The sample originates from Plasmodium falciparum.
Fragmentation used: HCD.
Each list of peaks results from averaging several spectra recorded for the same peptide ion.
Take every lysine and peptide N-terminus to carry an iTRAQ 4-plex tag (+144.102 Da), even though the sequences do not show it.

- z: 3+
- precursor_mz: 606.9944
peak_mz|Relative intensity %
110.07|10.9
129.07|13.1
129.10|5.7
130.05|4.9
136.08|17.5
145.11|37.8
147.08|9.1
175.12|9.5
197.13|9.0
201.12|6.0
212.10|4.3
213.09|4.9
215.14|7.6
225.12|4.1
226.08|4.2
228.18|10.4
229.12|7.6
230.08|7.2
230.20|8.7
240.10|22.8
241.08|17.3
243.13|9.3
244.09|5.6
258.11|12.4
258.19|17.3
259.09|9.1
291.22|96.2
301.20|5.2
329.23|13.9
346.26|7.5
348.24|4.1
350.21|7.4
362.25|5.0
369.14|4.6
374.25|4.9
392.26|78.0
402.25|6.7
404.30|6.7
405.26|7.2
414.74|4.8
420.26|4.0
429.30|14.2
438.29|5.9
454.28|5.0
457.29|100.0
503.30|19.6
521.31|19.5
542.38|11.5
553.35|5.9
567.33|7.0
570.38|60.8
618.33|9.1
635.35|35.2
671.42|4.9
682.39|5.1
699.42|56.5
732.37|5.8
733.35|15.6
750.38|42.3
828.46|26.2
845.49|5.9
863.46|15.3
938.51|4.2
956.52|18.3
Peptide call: IAQLEEQLDNETK
Confidence: 99%
Molecular formula: C72[13C]6H131N19[15N]2O28; Residues the ladder does not order: none
Fragment assignments: y1 291.22; y2 392.26; y3 521.31; y4 635.35; y5 750.38; y6 863.46; b1 258.19; b2 329.23; b3 457.29; b4 570.38; b5 699.42; b6 828.46; b7 956.52; y2-H2O 374.25; y3-H2O 503.30; y4-NH3 618.33; y5-H2O 732.37; y5-NH3 733.35; b4-NH3 553.35; b5-NH3 682.39; b7-H2O 938.51; a1 230.20; a3 429.30; a4 542.38; a5 671.42; internal LD-CO 201.12; internal LE-CO 215.14; internal LE-H2O 225.12; internal NE-H2O 226.08; internal LD 229.12; internal DN 230.08; internal EQ-H2O 240.10; internal EE-H2O 241.08; internal LE 243.13; internal NE 244.09; internal EQ 258.11; internal EE 259.09; tag ion 145.11